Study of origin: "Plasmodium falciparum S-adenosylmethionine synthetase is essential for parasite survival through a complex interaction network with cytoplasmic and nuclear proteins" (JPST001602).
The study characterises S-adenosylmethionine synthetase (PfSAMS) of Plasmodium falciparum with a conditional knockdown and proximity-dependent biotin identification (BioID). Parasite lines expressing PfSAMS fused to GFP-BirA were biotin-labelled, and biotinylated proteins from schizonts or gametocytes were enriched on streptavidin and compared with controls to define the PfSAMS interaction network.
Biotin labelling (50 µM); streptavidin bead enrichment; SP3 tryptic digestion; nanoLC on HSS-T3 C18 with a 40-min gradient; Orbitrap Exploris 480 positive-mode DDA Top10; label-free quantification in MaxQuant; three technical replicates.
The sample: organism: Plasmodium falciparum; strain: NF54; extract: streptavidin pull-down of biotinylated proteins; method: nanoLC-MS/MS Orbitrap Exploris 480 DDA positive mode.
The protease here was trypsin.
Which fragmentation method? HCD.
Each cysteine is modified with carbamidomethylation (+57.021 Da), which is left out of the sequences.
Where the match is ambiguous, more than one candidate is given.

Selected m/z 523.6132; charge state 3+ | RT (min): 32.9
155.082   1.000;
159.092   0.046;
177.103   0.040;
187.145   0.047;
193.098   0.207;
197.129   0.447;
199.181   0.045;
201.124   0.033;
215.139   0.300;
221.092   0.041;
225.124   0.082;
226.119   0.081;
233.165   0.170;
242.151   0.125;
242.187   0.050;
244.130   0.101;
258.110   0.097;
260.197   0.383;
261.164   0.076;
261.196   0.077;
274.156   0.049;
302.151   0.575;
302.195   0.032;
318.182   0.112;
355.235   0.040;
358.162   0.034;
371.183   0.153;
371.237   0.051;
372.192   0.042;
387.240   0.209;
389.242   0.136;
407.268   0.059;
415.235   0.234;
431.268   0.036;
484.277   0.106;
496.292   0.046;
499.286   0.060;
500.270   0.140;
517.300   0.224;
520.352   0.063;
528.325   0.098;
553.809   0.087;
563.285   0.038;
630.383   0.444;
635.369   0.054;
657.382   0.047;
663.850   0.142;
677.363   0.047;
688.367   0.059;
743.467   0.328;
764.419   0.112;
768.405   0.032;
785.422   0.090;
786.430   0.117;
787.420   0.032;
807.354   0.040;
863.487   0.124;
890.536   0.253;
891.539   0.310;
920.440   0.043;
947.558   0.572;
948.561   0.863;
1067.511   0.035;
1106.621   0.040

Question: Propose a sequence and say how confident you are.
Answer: EIGYDKVEDIFIK
Confidence: 99%

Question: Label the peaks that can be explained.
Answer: 215.139 a2; 225.124 b2-H2O; 242.187 y2-H2O; 260.197 y2; 407.268 y3; 496.292 y8^2; 520.352 y4; 553.809 y9^2; 635.369 y5; 663.850 y11^2; 764.419 y6; 863.487 y7; 1106.621 y9

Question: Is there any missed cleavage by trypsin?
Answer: 1 missed: after K6.

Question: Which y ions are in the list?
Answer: y2, y3, y4, y5, y6, y7, y8, y9 and y11.